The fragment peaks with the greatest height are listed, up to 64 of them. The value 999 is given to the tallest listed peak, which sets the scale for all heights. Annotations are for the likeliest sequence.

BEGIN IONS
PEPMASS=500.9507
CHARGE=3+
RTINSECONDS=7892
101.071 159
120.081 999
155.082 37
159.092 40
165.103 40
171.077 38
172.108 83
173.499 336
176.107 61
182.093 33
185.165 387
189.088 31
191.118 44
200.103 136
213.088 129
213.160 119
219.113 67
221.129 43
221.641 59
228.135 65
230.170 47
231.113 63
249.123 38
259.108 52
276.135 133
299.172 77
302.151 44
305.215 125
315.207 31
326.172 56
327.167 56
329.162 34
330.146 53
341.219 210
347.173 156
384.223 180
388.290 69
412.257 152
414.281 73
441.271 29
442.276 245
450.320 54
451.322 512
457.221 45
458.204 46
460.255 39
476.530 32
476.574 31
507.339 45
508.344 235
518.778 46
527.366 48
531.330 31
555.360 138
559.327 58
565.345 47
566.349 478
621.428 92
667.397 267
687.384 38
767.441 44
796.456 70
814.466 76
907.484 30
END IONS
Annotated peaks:
101.071	Q immonium
120.081	F immonium
172.108	QA-CO internal
185.165	a2
191.118	AF-CO internal
200.103	QA internal
213.160	b2
219.113	AF internal
221.129	FT-CO internal
228.135	VQ internal
231.113	FT-H2O internal
249.123	FT internal
276.135	FQ internal
299.172	VQA internal
305.215	intact tag
341.219	b3
347.173	QAF internal
412.257	b4
451.322	y1
531.330	a5
559.327	b5
566.349	y2
667.397	y3
687.384	b6
796.456	y4-H2O
814.466	y4
Proposed sequence: LVQAFQFTDK(+304.21)
Match confidence: almost certain
Chemical formula: C64[13C]7H110N14[15N]2O19
Monoisotopic mass: 1499.8309 Da
Share of listed intensity explained: 63%
Bond coverage: 8 of 9
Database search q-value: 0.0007
Protein: Peroxiredoxin-1 (Prdx1, P35700)
Position in protein: 159-168
Taxon: Mus musculus
Precursor neutral mass: 1499.830 Da
Order not fixed by the main ion series: L1-V2

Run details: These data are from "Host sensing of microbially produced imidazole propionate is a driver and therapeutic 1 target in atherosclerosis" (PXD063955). Species: Mus musculus. Proteolysis was carried out with trypsin. The instrument in this experiment was Orbitrap Fusion; ions were fragmented by HCD.